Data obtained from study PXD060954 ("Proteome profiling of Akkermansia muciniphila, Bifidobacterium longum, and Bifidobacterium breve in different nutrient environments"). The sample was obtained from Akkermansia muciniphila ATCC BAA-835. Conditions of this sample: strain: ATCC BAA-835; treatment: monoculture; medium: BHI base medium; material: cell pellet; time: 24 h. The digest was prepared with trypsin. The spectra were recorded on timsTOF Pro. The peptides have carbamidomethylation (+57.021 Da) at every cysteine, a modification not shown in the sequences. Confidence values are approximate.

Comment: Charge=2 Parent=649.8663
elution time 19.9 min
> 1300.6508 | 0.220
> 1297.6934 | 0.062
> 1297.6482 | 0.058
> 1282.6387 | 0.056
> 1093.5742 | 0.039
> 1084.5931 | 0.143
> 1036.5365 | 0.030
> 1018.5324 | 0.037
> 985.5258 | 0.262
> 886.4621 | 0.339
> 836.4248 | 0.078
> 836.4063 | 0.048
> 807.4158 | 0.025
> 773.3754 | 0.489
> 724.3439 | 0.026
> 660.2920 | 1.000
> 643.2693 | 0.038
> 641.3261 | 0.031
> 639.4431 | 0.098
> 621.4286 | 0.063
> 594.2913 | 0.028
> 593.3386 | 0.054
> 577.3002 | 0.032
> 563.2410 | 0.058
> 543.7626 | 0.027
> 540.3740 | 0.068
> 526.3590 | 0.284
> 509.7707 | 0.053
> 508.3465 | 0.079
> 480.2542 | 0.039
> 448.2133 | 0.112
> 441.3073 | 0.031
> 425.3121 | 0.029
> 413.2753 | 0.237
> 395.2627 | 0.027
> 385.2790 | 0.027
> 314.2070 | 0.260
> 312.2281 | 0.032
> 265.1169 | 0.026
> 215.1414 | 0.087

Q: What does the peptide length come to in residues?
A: 12 residues in total.

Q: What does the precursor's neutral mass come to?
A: By the relation M = (m/z − 1.00728) × 2, M is 1297.718 Da.

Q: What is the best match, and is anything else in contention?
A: TIVVLLPDTGDR
ID confidence: 0.99

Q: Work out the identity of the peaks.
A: 660.2920 (y6); 773.3754 (y7); 886.4621 (y8); 526.3590 (b5); 985.5258 (y9); 314.2070 (b3); 413.2753 (b4); 1084.5931 (y10); 448.2133 (y4); 639.4431 (b6); 215.1414 (b2); 508.3465 (b5-H2O); 621.4286 (b6-H2O); 563.2410 (y5); 643.2693 (y6-NH3); 312.2281 (int IVV); 425.3121 (int IVVL); 385.2790 (a4); 395.2627 (b4-H2O)

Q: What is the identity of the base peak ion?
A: m/z 660.2920 is y6: the last 6 residues (PDTGDR), charge 1+.

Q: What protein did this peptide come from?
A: Cysteine synthase (Amuc_2014, B2UP53), residues 289 to 300.

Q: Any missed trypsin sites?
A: Count: 0.

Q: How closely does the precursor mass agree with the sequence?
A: By calculation the m/z is 649.8694, which means an error of -4.7 ppm.